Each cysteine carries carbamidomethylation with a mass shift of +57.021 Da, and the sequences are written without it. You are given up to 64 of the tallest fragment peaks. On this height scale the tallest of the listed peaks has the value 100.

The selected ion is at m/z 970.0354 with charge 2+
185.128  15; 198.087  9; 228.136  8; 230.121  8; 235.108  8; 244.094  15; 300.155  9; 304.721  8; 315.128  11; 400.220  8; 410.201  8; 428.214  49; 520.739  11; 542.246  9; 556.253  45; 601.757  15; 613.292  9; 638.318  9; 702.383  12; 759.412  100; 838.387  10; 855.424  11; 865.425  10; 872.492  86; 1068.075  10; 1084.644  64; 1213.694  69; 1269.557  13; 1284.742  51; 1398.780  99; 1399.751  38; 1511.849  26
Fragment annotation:
y6: 702.383
y7: 759.412
y8: 872.492
y10: 1084.644
y11: 1213.694
y12: 1284.742
y13: 1398.780
y14: 1511.849
b2: 185.128
b3: 300.155
b4: 428.214
b8: 855.424
b4-H2O: 410.201
b6-NH3: 638.318
b8-NH3: 838.387
a4: 400.220
LN internal: 228.136
DQ internal: 244.094
ADQ internal: 315.128
Possible sequences:
#1 LADQLNAEIVLGTIQNAR, probability 99%
Precursor error: +1.4 ppm | Cleavages seen: 10 of 17 | Measured neutral mass: 1938.056 Da | Order taken from the database: L1-A2, I9-V10, T13-R18

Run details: The digest was prepared with trypsin. The instrument used was Q Exactive.